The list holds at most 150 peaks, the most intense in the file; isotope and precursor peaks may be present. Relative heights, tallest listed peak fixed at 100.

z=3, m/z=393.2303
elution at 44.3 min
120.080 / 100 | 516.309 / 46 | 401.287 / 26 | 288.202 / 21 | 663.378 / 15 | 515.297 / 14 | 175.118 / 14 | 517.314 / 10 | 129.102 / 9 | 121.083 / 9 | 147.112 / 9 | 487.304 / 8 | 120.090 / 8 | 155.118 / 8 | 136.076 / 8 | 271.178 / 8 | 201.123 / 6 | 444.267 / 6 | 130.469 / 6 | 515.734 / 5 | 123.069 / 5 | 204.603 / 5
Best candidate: KIMAAFDIIR (99%)
Modifications: none; Mass error: +0.1 ppm; Explained intensity: 80%; Cleavages seen: 6 of 9; Source protein: Eukaryotic translation initiation factor 3 subunit B (eif-3.B, Q9XWI6); Location: 659-668; Species: Caenorhabditis elegans; Precursor neutral mass: 1176.669 Da
Peak annotations: 120.080 imm. F, 121.083 imm. F iso1, 175.118 y1, 271.178 y2-NH3, 288.202 y2, 401.287 y3, 444.267 b4, 487.304 a5, 515.297 b5, 516.309 y4, 517.314 y4 iso1, 663.378 y5

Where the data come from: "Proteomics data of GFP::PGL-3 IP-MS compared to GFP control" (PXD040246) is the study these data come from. Organism: Caenorhabditis elegans. Sample conditions: material: embryos; treatment: heat stress (26 °C); extract: GFP-Trap immunoprecipitation. The proteins had been digested by trypsin. Recorded with HCD fragmentation (instrument: Orbitrap Exploris 480).